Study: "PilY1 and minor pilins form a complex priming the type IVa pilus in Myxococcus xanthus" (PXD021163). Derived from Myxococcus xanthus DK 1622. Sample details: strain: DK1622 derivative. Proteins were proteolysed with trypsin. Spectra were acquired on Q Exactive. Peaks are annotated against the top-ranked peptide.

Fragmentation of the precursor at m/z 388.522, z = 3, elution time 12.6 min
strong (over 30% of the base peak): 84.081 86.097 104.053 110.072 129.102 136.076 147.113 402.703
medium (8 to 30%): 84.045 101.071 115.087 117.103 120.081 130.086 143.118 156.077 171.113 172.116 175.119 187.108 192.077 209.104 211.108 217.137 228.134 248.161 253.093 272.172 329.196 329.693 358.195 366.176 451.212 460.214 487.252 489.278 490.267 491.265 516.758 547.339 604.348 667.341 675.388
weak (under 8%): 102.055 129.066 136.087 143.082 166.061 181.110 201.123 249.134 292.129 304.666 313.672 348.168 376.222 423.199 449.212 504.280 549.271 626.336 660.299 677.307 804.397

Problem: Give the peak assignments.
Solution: y1 +K at 147.113; y2 +T at 248.161; y3 +Q at 376.222; y4 +Q at 504.280; y5 +Y at 667.341; y6 +H at 804.397; y6++ at 402.703; y7++ +D at 460.214; y8++ +L at 516.758; y1-H2O at 129.102; y1-NH3 at 130.086; y4-NH3 at 487.252; y7-H2O++ at 451.212; a2 at 217.137; internal DH at 253.093; internal YQ at 292.129; internal LDH at 366.176; imm(Q-NH3) at 84.045; imm(K-NH3) at 84.081; imm(L/I) at 86.097; imm(Q) at 101.071; imm(M) at 104.053; imm(H) at 110.072; imm(Y) at 136.076

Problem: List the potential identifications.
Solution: MLDHYQQTK
Reliability: very strong

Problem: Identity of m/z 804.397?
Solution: What appears at m/z 804.397 is y6, namely the last 6 residues (HYQQTK), charge 1+.

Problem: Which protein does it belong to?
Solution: Aldehyde dehydrogenase family protein (MXAN_5040, Q1D2C8), residues 484 to 492.

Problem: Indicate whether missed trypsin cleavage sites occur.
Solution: No.